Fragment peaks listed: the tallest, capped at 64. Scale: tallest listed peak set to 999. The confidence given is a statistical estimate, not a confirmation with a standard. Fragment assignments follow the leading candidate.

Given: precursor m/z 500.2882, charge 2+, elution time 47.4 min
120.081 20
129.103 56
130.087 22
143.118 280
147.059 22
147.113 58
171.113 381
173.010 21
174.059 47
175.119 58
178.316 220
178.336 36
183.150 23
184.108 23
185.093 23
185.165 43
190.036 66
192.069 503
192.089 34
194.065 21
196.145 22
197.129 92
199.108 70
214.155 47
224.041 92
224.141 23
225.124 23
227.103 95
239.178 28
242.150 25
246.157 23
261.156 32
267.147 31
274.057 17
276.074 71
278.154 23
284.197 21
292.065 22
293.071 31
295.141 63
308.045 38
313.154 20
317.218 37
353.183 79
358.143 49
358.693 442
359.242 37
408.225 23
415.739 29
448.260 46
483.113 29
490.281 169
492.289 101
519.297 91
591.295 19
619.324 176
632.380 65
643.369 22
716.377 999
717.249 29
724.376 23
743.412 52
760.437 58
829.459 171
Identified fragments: 143.118 a2, 171.113 b2, 175.119 y1, 199.108 internal-PE-CO, 227.103 internal-PE, 246.157 y2, 284.197 b3, 358.143 internal-PEM, 358.693 y6++, 359.242 y3, 490.281 y4, 619.324 y5, 716.377 y6, 829.459 y7
Likeliest peptide: AVLPEMIAR, 99%
Mods: none | Molecular formula: C44H78N12O12S | Monoisotopic mass: 998.5583 Da | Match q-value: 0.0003 | Observed mass: 998.562 Da | Order taken from the database: A1-V2

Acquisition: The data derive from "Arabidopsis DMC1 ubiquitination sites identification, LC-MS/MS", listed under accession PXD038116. In vitro ubiquitinated recombinant DMC1 reduced with DTT, alkylated with acrylamide, FASP trypsin digestion; nanoLC (EASY-nLC 1200, C18) on Orbitrap Fusion Lumos, data-dependent HCD MS/MS. Sample conditions: organism: Arabidopsis thaliana; material: recombinant DMC1 protein purified from Escherichia coli; treatment: in vitro ubiquitination assay. The peptides come from proteins digested with trypsin. The instrument was Orbitrap Fusion Lumos.